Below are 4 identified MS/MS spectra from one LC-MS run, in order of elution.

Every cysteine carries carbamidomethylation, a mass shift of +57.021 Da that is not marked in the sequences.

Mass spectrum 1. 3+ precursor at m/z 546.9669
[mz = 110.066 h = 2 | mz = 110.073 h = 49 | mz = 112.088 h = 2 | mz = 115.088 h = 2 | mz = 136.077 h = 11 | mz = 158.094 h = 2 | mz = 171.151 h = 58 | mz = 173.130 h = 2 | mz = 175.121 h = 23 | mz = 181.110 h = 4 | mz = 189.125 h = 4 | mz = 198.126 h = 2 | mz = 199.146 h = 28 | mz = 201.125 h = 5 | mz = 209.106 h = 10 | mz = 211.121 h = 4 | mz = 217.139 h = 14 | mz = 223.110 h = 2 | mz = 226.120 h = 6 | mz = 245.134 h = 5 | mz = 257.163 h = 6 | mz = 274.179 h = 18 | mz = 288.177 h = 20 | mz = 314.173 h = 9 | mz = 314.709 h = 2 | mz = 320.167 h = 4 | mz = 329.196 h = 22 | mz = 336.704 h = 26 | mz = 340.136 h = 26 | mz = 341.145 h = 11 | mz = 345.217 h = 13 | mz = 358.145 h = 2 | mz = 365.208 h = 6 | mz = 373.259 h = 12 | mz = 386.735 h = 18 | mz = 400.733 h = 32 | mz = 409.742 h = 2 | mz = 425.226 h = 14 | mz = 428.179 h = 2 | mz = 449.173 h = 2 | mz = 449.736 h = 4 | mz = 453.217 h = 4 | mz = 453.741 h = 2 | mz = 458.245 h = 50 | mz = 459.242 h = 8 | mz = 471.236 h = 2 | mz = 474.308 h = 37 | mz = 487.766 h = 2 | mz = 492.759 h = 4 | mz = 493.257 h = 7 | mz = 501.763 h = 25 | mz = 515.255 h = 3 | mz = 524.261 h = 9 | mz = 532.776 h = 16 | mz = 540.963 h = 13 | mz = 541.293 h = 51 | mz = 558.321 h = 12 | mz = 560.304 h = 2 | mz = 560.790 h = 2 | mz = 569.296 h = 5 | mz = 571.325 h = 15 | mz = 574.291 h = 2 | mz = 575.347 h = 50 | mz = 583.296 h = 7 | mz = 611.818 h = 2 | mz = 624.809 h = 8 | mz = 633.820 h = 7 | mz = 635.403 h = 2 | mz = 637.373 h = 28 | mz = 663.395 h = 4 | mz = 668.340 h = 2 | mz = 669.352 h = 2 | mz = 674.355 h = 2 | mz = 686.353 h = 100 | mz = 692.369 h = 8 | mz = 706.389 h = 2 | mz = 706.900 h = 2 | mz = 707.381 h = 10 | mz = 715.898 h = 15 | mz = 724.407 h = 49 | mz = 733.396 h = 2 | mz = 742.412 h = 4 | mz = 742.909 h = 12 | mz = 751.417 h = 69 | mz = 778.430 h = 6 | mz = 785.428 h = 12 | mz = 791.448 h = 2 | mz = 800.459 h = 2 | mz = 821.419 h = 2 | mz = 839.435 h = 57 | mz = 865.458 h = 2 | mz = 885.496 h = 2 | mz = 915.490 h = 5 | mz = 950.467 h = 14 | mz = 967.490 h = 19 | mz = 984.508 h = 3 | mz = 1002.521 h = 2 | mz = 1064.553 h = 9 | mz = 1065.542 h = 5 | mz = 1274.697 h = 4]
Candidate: HARPLPQDSYTVVR 99%
Chemical formula: C72H115N23O21 | Precursor mass error: +9.2 ppm | Matched intensity: 70% | Cleavages seen: 11 of 13
Ion assignments:
- 751.417: y13(2+)
- 171.151: internal VV-28
- 839.435: y7
- 541.293: p-17(3+)
- 458.245: b8(2+)
- 575.347: b5
- 724.407: y6
- 110.073: Imm-H
- 474.308: y4
- 400.733: b7(2+)
- 199.146: internal VV
- 637.373: y5
- 336.704: b6(2+)
- 501.763: b9(2+)
- 175.121: y1
- 288.177: b5(2+)
- 967.490: y8
- 532.776: y9(2+)
- 715.898: y12(2+)
- 950.467: y8-17
- 540.963: p-18(3+)
- 373.259: y3
- 558.321: b5-17
- 742.909: y13-17(2+)
- 136.077: Imm-Y
- 707.381: y6-17
- 209.106: b2
- 1064.553: y9
- 524.261: y9-17(2+)
- 624.809: b11-18(2+)
- 633.820: b11(2+)
- 583.296: b10(2+)
- 226.120: internal PQ
- 257.163: y2-17
- 365.208: b3
- 915.490: b8
- 201.125: internal TV
- 492.759: b9-18(2+)
- 181.110: a2
- 449.736: b8-17(2+)
- 1274.697: y11
- 742.412: y13-18(2+)
- 984.508: b9-18
- 574.291: b10-18(2+)
- 800.459: b7
- 1002.521: b9
- 173.130: internal TV-28
- 821.419: y7-18
- 198.126: internal PQ-28
- 706.389: y6-18
- 674.355: b12-18(2+)
- 158.094: y1-17
- 112.088: Imm-R-17
- 428.179: internal PQDS

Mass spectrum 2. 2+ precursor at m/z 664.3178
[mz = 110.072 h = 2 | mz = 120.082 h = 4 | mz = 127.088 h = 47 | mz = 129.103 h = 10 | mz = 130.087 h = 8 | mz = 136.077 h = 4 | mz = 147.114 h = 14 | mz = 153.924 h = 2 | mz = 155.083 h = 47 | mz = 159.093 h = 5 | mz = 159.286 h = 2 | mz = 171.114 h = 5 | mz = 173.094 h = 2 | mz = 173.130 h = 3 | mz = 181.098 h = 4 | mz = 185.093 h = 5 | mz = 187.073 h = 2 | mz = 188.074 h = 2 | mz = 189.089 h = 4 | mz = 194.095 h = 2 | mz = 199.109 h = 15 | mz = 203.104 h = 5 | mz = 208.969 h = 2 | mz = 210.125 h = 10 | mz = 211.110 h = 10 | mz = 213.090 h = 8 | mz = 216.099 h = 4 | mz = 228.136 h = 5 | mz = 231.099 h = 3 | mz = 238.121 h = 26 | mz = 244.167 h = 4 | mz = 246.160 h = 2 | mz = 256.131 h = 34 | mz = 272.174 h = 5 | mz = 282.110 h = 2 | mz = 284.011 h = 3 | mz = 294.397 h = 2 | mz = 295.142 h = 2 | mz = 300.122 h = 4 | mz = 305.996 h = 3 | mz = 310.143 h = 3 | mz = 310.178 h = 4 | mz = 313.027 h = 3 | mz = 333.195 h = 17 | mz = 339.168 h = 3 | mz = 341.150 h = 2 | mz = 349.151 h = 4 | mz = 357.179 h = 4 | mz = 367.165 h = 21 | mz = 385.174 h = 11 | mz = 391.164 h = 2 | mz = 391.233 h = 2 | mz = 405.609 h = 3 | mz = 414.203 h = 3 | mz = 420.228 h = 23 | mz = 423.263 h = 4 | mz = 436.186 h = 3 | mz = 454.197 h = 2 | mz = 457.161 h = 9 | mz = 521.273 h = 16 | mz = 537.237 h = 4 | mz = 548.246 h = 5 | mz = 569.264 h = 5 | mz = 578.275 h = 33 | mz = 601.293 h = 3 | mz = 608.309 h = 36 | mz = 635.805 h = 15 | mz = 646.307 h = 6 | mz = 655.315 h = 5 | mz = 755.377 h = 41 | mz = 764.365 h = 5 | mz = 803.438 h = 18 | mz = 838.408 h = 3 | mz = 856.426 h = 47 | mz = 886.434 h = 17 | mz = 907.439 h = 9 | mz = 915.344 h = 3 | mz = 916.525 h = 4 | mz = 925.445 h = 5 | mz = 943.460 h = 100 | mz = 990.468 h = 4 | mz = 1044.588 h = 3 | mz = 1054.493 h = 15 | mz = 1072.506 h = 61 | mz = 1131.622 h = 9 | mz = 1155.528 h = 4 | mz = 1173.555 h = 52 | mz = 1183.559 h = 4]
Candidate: GPTESTFSTSWK 99%
Chemical formula: C59H86N14O21 | Precursor mass error: +8.9 ppm | Matched intensity: 77% | Cleavages seen: 11 of 11
Ion assignments:
- 943.460: y8
- 1072.506: y9
- 1173.555: y10
- 856.426: y7
- 155.083: b2
- 127.088: a2
- 755.377: y6
- 608.309: y5
- 256.131: b3
- 578.275: y10-18(2+)
- 238.121: b3-18
- 420.228: y3
- 367.165: b4-18
- 333.195: y2
- 521.273: y4
- 635.805: y11(2+)
- 199.109: internal PT
- 1054.493: y9-18
- 147.114: y1
- 385.174: b4
- 129.103: y1-18
- 130.087: y1-17
- 213.090: internal TE-18
- 171.114: internal PT-28
- 203.104: internal TE-28
- 159.093: Imm-W
- 655.315: p-18(2+)
- 228.136: a3
- 925.445: y8-18
- 120.082: Imm-F
- 357.179: a4
- 181.098: internal PT-18
- 189.089: internal ST
- 231.099: internal TE
- 838.408: y7-18
- 454.197: b5-18

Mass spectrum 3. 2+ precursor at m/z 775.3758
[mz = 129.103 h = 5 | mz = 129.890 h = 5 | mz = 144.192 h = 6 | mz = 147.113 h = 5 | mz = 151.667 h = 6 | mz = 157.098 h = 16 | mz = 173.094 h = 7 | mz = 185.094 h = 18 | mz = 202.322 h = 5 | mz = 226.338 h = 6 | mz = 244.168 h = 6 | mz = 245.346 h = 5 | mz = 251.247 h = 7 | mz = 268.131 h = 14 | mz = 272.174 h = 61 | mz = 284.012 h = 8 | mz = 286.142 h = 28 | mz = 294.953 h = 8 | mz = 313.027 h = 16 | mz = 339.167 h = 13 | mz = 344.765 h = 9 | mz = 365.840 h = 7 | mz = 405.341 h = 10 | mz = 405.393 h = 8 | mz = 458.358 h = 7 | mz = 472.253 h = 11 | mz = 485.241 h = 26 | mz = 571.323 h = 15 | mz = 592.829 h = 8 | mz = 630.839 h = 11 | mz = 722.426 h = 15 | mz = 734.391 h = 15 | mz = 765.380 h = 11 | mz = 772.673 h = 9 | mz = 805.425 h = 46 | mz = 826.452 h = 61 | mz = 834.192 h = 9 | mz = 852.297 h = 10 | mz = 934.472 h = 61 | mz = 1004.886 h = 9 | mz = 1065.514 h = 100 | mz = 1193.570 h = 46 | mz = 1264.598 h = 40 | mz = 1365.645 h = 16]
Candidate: SPTAQMEAYVAEPR 99%
Chemical formula: C66H104N18O23S | Precursor mass error: +8.3 ppm | Matched intensity: 66% | Cleavages seen: 10 of 13
Ion assignments:
- 1065.514: y9
- 272.174: y2
- 934.472: y8
- 805.425: y7
- 1193.570: y10
- 1264.598: y11
- 286.142: b3
- 485.241: b5
- 185.094: b2
- 1365.645: y12
- 157.098: a2
- 734.391: y6
- 571.323: y5
- 268.131: b3-18
- 339.167: b4-18
- 472.253: y4
- 173.094: internal TA

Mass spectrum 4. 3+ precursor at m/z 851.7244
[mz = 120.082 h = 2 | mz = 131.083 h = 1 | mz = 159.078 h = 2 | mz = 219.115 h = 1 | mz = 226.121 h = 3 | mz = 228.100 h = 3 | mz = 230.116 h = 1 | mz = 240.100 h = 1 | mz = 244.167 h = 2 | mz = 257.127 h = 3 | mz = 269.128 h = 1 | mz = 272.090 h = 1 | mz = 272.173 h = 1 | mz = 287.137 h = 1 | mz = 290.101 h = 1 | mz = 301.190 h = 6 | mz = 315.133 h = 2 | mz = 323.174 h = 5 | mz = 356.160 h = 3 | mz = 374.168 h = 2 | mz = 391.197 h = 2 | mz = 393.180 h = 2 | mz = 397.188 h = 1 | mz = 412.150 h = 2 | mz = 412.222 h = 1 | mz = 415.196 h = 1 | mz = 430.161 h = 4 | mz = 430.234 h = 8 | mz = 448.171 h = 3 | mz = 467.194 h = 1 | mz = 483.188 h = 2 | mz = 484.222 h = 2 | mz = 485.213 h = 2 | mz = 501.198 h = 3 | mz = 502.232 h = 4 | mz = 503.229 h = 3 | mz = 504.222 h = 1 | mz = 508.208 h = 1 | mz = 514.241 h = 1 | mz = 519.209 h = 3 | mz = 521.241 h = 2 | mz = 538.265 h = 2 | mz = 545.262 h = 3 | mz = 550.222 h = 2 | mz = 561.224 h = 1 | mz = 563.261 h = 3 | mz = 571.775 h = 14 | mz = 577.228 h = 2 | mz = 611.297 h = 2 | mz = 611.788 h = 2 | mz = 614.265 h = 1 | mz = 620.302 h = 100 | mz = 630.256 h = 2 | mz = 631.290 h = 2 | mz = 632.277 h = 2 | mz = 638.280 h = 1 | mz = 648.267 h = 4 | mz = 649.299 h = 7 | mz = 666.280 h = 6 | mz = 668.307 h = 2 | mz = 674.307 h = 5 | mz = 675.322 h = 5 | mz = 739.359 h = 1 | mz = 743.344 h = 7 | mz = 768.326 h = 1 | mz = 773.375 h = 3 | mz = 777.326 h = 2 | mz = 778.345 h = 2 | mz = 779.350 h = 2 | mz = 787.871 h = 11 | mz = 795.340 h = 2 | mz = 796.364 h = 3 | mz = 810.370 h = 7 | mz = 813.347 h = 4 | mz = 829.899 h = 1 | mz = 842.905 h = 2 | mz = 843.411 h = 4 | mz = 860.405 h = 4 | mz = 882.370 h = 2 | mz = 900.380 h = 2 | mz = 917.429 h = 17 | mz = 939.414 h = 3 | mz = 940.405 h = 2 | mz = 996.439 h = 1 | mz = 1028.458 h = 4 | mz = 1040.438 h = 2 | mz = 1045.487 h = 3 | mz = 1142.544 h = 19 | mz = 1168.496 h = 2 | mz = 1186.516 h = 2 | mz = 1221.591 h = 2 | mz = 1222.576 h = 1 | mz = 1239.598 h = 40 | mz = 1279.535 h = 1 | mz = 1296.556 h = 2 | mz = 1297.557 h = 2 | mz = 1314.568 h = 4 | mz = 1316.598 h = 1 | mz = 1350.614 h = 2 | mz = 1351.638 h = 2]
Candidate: ASSSDAFFSGTQQPPQGSVEDEGPK 99%
Chemical formula: C108H161N29O43 | Precursor mass error: +8.2 ppm | Matched intensity: 76% | Cleavages seen: 18 of 24
Ion assignments:
- 620.302: y12(2+)
- 1239.598: y12
- 1142.544: y11
- 917.429: y9
- 571.775: y11(2+)
- 430.234: y4
- 301.190: y3
- 666.280: b7
- 675.322: y13-18(2+)
- 674.307: y6
- 323.174: internal QPP
- 1028.458: y10-17
- 860.405: y8
- 813.347: b8
- 430.161: b5-18
- 648.267: b7-18
- 1314.568: b13
- 448.171: b5
- 1045.487: y10
- 228.100: b3-18
- 257.127: internal QQ
- 545.262: y5
- 773.375: y7
- 519.209: b6
- 226.121: internal QP
- 563.261: y11-17(2+)
- 501.198: b6-18
- 244.167: y2
- 795.340: b8-18
- 159.078: b2
- 900.380: b9
- 611.788: y12-17(2+)
- 1221.591: y12-18
- 120.082: Imm-F
- 374.168: internal SGTQ
- 1168.496: b12-18
- 1297.557: b13-18 iso1
- 611.297: y12-18(2+)
- 1186.516: b12
- 1296.556: b13-18
- 1040.438: b11-18
- 882.370: b9-18
- 393.180: internal FSGT
- 315.133: b4-18
- 269.128: internal GTQ-18
- 412.222: y4-18
- 131.083: a2
- 514.241: y10-18(2+)
- 415.196: internal GTQQ
- 1222.576: y12-17
- 230.116: internal TQ
- 272.090: internal SSD-18
- 638.280: a7
- 287.137: internal GTQ
- 290.101: internal SSD
- 739.359: y14-18(2+)
- 219.115: internal AF

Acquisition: The sample material stems from Homo sapiens. Precursors were fragmented using HCD.